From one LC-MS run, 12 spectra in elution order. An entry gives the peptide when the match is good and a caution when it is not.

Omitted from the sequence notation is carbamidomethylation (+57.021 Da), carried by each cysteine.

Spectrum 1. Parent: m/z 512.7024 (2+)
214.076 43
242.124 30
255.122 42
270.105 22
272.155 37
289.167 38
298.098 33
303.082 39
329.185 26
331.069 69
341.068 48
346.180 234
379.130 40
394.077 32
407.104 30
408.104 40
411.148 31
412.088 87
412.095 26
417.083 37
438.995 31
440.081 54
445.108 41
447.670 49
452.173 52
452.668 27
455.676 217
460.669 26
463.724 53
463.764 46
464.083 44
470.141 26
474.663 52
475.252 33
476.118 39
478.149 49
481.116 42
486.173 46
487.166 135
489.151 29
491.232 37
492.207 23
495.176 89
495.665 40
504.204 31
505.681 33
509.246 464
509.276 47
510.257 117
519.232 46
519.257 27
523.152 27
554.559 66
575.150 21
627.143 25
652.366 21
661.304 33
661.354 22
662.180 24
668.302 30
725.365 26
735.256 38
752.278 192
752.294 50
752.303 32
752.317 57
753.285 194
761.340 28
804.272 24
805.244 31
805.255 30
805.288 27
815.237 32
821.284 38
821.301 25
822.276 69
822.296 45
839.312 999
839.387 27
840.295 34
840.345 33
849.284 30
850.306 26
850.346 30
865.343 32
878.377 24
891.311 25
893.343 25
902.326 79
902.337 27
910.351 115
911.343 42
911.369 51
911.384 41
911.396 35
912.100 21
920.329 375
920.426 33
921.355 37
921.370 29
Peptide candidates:
1. NASY[+79.9663]YGNR | 90%
Fragment annotation:
ion	m/z
y2+	289.167
y3+	346.180
y4+	509.246
y4++	255.122
y5+	752.278
y6+	839.312
y7+	910.351
y7++	455.676
y5-NH3+	735.256
y6-H2O+	821.301
y6-NH3+	822.276
y6-H2O++	411.148
b5-NH3+	662.180

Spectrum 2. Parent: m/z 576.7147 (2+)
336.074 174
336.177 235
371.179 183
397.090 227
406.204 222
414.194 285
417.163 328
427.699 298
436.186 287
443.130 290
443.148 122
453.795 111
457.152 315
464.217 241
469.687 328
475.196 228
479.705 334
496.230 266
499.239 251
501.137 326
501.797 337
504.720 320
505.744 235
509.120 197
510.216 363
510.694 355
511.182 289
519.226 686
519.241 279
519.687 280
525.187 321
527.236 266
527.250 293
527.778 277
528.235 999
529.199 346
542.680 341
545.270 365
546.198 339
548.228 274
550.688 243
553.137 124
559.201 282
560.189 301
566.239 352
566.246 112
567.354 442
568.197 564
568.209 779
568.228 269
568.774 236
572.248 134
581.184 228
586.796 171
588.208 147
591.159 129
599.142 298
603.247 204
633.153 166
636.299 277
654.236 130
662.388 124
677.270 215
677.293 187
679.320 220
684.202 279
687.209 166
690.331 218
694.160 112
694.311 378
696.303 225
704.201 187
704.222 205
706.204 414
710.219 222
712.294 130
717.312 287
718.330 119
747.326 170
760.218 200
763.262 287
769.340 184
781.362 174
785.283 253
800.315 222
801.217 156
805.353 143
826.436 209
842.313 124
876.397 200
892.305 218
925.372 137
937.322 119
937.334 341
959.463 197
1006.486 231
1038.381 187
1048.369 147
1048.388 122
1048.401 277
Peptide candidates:
1. NTY[+79.9663]QCAMGK | 80%
2. NT[+79.9663]YQCAMGK | 5%
Positional isomers that this scan does not fully resolve.
Fragment annotation under the best match:
ion	m/z
y5+	566.246
y6+	694.311
y7+	937.334
y8+	1038.381
y8++	519.687
y6-NH3+	677.270
y8-H2O++	510.694
y8-NH3++	511.182
parent-NH3++	568.197

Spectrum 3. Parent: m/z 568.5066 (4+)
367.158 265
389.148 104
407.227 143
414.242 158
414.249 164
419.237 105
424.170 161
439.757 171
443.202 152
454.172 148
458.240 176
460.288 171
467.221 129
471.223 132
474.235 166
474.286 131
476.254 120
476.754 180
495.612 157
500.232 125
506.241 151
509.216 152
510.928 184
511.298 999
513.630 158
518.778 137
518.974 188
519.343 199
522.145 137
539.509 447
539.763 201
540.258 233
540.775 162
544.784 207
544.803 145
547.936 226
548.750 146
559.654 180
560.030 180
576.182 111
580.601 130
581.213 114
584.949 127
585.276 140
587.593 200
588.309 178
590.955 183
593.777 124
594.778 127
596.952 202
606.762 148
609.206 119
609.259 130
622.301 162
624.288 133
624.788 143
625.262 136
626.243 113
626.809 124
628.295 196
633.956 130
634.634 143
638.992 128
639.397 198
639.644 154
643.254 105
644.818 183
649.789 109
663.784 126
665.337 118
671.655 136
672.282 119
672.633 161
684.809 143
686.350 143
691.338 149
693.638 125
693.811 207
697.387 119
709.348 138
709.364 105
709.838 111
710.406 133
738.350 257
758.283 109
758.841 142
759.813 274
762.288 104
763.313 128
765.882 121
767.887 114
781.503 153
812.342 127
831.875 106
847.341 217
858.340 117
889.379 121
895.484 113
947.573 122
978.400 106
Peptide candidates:
1. QQQEELEAEHGT[+79.9663]GDKPAAPR | 90%
Fragment annotation:
ion	m/z
y4+	414.249
y5+	511.298
y6+	639.397
y11++	593.777
y13++	693.811
y10-H3PO4++	476.254
y11-H3PO4++	544.784
y12-NH3++	649.789
y13-H3PO4++	644.818
y13-H2O++	684.809
y14-H3PO4++	709.348
y15-H3PO4++	765.882
b5-H2O+	625.262
b5-NH3+	626.243
b6-H2O+	738.350
b15-H3PO4++	831.875

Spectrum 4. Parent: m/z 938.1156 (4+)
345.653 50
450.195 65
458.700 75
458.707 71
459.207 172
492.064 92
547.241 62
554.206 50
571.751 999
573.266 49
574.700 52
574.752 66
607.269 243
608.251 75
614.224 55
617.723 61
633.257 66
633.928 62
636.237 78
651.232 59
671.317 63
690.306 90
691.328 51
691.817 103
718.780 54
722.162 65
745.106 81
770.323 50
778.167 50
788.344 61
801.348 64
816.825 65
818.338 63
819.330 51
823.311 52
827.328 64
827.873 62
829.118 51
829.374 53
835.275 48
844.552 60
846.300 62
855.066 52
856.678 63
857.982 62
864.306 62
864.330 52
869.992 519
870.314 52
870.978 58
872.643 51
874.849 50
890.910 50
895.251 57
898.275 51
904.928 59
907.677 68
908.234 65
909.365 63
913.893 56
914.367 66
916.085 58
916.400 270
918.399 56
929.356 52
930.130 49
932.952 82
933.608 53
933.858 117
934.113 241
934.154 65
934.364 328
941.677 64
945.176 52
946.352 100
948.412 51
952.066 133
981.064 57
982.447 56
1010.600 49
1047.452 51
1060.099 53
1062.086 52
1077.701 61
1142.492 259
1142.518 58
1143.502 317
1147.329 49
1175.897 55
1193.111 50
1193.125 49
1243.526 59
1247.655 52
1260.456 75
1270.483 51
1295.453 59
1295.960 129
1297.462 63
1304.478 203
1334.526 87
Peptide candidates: unassigned

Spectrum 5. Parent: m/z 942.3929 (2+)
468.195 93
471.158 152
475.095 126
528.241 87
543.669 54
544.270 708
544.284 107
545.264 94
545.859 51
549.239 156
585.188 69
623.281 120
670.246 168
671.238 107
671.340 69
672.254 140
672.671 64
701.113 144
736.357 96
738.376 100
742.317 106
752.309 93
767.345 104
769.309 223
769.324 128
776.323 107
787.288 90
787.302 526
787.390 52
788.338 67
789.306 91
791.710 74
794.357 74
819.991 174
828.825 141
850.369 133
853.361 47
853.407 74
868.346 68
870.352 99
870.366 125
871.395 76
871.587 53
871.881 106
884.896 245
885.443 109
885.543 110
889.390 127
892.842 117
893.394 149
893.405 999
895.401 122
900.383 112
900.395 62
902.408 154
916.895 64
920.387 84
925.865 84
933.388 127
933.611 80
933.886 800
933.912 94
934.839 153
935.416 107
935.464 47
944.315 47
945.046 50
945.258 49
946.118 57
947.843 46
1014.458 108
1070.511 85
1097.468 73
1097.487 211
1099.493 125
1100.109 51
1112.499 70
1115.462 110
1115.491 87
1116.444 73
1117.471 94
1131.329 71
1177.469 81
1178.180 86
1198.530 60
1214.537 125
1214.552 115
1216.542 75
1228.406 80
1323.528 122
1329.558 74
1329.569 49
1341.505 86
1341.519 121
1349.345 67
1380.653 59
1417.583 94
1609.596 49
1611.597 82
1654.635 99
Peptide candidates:
1. KTS[+79.9663]ASDVTNIY[+79.9663]PGDAGK | 50%
2. KTSAS[+79.9663]DVTNIY[+79.9663]PGDAGK | 35%
3. KT[+79.9663]SASDVTNIY[+79.9663]PGDAGK | 10%
Positional isomers that this scan does not fully resolve.
Fragment annotation under the best match:
ion	m/z
y6+	544.270
y7+	787.302
y8+	900.383
y10+	1115.491
y11+	1214.552
y12+	1329.569
y15+	1654.635
b6+	670.246
b7+	769.309
b8+	870.366
b10+	1097.487
b10++	549.239
b14+	1609.596
y10-H2O+	1097.468
b7-H3PO4+	671.340
parent-H3PO4++	893.405
parent-H2O++	933.388
parent-NH3++	933.886

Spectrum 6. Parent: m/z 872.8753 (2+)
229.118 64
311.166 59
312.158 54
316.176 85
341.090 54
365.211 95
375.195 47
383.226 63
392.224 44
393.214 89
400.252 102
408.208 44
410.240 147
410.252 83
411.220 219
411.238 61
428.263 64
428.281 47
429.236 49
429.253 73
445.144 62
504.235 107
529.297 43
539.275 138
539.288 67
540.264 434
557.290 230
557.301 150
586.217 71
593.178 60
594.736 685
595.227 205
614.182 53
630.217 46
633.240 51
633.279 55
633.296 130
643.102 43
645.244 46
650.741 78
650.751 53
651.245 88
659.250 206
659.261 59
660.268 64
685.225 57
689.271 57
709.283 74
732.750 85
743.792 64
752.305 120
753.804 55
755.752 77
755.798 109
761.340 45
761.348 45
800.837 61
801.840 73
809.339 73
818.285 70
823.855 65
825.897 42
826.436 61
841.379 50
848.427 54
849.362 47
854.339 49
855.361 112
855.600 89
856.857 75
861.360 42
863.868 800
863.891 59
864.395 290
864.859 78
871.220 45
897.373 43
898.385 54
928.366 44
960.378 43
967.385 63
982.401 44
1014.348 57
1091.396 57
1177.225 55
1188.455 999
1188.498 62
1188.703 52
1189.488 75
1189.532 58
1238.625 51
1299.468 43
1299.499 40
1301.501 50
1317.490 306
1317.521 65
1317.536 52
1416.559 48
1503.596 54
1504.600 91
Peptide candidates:
1. QLSVEPY[+79.9663]SQEEAER | 99%
Fragment annotation:
ion	m/z
y3+	375.195
y4+	504.235
y5+	633.279
y6+	761.340
y8+	1091.396
y9+	1188.455
y9++	594.736
y10+	1317.490
y10++	659.250
y11+	1416.559
y12+	1503.596
y12++	752.305
b5+	557.290
b7+	897.373
y9-NH3++	586.217
y10-H2O+	1299.499
y10-NH3++	650.741
y12-NH3++	743.792
b3-H2O+	311.166
b3-NH3+	312.158
b4-H2O+	410.240
b4-NH3+	411.220
b5-H2O+	539.288
b5-NH3+	540.264
b8-NH3+	967.385
a5+	529.297
parent-H2O++	863.868
int(VE)	229.118
int(PY[+79.9663])	341.090
y10-NH3++ isotope	651.245
y12+ isotope	1504.600

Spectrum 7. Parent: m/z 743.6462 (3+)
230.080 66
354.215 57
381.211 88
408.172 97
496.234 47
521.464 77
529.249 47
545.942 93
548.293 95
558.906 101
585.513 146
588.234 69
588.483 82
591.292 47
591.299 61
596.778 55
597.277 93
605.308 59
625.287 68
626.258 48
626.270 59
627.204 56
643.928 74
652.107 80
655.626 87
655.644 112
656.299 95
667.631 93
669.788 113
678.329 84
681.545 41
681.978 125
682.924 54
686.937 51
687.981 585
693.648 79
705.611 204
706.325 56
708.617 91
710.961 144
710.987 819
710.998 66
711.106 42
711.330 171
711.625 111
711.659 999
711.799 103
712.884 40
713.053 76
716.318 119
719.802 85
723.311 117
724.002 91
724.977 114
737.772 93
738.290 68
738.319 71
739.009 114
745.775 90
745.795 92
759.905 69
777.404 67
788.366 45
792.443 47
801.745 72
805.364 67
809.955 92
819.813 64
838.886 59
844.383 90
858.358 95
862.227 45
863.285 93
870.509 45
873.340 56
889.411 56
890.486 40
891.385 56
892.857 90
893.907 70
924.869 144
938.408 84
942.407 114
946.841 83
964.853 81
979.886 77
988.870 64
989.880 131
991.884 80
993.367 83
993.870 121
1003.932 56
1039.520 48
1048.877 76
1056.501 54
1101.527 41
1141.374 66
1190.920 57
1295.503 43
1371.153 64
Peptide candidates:
1. S[+79.9663]PPRPSPGSLHYS[+79.9663]DEDVTK | 30%
2. S[+79.9663]PPRPSPGSLHY[+79.9663]SDEDVTK | 15%
3. SPPRPSPGS[+79.9663]LHYS[+79.9663]DEDVTK | 15%
4. SPPRPS[+79.9663]PGSLHYS[+79.9663]DEDVTK | 15%
Positional isomers that this scan does not fully resolve.
Fragment annotation under the best match:
ion	m/z
y5+	591.299
y6+	706.325
y7+	873.340
y17+++	655.626
y18+++	687.981
b10+	1056.501
b11++	597.277
b14++	819.813
y8-H3PO4+	938.408
b11-H3PO4++	548.293
b16-H3PO4++	892.857
b17-H3PO4++	942.407
parent-H3PO4+++	710.987

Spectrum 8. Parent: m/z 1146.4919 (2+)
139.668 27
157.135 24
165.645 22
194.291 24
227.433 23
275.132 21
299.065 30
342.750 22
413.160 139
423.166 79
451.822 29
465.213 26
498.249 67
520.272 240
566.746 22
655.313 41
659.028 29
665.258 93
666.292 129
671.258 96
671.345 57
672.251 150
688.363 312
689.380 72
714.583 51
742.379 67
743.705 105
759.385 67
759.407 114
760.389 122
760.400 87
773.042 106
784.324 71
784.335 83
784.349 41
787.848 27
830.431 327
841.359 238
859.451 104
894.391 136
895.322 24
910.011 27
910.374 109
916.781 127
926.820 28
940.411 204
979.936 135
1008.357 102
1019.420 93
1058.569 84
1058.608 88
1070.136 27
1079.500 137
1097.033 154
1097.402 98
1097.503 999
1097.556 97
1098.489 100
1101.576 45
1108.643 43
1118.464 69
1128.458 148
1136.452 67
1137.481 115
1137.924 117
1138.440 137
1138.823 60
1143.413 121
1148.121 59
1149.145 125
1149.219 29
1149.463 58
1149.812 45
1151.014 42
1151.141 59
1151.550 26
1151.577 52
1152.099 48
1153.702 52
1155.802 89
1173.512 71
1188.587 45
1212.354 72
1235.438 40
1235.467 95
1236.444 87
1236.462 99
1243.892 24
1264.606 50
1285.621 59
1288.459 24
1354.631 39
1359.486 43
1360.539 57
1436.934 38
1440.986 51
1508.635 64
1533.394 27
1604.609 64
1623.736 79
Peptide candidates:
1. GPEEEEIGS[+79.9663]PEPMAAPASASQK | 90%
Fragment annotation:
ion	m/z
y5+	520.272
y7+	688.363
y8+	759.407
y9+	830.431
y15+	1508.635
y18++	940.411
b4+	413.160
b6+	671.258
b7+	784.335
b8+	841.359
b9+	1008.357
b15+	1604.609
y7-NH3+	671.345
y8-NH3+	742.379
b9-H3PO4+	910.374
b11-H3PO4+	1136.452
parent-H3PO4++	1097.503
parent-H2O++	1137.481

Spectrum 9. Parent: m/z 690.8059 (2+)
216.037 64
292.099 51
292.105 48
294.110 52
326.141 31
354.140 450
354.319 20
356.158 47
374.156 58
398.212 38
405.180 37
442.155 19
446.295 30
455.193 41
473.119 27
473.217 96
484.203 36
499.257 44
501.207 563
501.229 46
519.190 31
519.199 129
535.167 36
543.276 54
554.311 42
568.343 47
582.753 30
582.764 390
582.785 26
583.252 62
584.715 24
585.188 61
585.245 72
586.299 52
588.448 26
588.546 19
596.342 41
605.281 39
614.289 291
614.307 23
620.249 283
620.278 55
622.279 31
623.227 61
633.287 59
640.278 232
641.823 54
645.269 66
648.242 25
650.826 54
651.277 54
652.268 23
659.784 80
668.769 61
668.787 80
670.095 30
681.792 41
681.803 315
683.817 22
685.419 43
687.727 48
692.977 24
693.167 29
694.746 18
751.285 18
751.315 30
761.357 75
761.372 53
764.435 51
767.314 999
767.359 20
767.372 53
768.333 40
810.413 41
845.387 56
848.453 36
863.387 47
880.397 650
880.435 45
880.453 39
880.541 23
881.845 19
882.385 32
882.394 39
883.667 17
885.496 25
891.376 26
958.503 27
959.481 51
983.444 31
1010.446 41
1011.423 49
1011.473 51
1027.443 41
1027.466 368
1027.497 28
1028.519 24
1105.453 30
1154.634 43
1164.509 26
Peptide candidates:
1. TDHFIFTY[+79.9663]TR | 99%
Fragment annotation:
ion	m/z
y3+	519.199
y4+	620.249
y5+	767.314
y6+	880.397
y7+	1027.466
y8+	1164.509
y8++	582.764
y9++	640.278
b3+	354.140
b4+	501.207
b5+	614.289
b6+	761.357
b8+	1105.453
y6-NH3+	863.387
y7-NH3+	1010.446
a3+	326.141
a4+	473.217
a5+	586.299
parent-H3PO4++	641.823
parent-H2O++	681.803

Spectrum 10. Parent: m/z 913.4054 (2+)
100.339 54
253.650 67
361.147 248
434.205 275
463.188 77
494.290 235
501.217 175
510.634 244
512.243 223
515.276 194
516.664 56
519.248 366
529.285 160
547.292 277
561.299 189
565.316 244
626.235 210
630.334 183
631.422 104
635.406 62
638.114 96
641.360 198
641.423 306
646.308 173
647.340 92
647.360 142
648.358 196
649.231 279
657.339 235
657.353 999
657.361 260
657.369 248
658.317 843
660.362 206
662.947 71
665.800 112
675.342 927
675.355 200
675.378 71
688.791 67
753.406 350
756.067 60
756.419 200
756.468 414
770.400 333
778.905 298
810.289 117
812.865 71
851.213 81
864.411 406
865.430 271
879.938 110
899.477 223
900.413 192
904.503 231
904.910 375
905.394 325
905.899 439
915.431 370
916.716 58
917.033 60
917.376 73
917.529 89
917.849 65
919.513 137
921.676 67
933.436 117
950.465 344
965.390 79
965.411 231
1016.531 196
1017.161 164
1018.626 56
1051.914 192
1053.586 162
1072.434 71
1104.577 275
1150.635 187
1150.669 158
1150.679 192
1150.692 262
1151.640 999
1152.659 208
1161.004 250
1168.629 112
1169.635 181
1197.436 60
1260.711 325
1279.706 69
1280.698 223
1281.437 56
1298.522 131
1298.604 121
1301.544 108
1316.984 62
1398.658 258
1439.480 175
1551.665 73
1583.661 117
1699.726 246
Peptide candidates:
1. KNEGVIEFVSY[+79.9663]SDMK | 85%
Fragment annotation:
ion	m/z
y10+	1298.522
y13+	1583.661
b6+	641.360
b7+	770.400
b9+	1016.531
y4-NH3+	463.188
b8-H2O+	899.477
parent-H3PO4++	864.411
parent-NH3++	904.910

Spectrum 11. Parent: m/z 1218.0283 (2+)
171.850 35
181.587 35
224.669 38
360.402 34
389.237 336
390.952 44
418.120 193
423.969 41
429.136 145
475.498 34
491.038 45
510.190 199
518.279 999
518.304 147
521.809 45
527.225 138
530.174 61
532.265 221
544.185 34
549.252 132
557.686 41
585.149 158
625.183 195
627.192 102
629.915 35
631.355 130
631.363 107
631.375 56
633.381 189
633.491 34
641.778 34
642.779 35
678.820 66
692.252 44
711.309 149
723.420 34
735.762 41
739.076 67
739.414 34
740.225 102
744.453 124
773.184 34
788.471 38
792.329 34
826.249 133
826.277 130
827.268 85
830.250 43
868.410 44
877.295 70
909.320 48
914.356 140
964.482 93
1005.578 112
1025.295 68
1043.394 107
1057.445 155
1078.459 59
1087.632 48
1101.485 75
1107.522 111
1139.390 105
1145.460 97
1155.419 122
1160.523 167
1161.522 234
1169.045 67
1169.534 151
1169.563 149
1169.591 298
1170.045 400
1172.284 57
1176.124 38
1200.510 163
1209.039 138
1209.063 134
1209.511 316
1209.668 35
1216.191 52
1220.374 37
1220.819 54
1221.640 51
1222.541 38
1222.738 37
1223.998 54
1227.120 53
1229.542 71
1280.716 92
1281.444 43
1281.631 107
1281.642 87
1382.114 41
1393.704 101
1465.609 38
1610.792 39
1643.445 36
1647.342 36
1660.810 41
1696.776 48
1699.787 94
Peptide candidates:
1. S[+79.9663]NEDVNSSELDEEYLIELEK | 85%
Fragment annotation:
ion	m/z
y3+	389.237
y4+	518.279
y5+	631.363
y6+	744.453
y11+	1393.704
b5+	625.183
b10+	1155.419
b9-NH3+	1025.295
b10-H3PO4+	1057.445
parent-NH3++	1209.511

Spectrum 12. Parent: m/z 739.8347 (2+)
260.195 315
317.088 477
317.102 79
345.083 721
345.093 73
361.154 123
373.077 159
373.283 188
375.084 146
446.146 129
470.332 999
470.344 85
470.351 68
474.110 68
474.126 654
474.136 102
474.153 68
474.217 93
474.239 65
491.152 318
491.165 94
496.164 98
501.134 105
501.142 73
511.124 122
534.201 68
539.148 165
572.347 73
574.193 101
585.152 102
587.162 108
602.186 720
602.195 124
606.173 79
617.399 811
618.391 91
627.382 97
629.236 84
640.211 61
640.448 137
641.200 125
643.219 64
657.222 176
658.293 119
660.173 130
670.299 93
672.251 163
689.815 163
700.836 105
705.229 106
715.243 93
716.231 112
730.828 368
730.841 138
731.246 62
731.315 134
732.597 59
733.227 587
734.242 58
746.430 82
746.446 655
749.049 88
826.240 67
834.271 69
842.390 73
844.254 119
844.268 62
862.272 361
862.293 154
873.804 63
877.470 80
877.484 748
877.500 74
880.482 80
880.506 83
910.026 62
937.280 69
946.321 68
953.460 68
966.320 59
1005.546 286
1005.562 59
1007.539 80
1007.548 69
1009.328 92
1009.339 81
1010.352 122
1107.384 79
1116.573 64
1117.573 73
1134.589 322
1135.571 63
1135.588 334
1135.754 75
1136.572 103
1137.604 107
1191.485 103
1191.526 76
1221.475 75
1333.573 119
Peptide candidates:
1. TY[+79.9663]EQMEFPLLK | 99%
Fragment annotation:
ion	m/z
y2+	260.195
y3+	373.283
y4+	470.332
y5+	617.399
y6+	746.446
y7+	877.484
y8+	1005.546
y9+	1134.589
b2+	345.083
b3+	474.126
b4+	602.186
b5+	733.227
b6+	862.272
b7+	1009.339
y9-H2O+	1116.573
y9-NH3+	1117.573
b4-NH3+	585.152
b6-H2O+	844.254
a2+	317.088
a4+	574.193
a5+	705.229
a6+	834.271
parent-H2O++	730.828
parent-NH3++	731.315
int(Y[+79.9663]E)	373.077
int(Y[+79.9663]EQ)	501.142
y9+ isotope	1135.588

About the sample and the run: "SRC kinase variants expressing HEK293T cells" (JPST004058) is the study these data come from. In terms of species, the sample is from Homo sapiens. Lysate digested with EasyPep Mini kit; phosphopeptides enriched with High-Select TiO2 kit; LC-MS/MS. Sample conditions: strain: HEK293T; material: cell lysate; extract: TiO2 phosphopeptide enrichment. Enzyme: trypsin.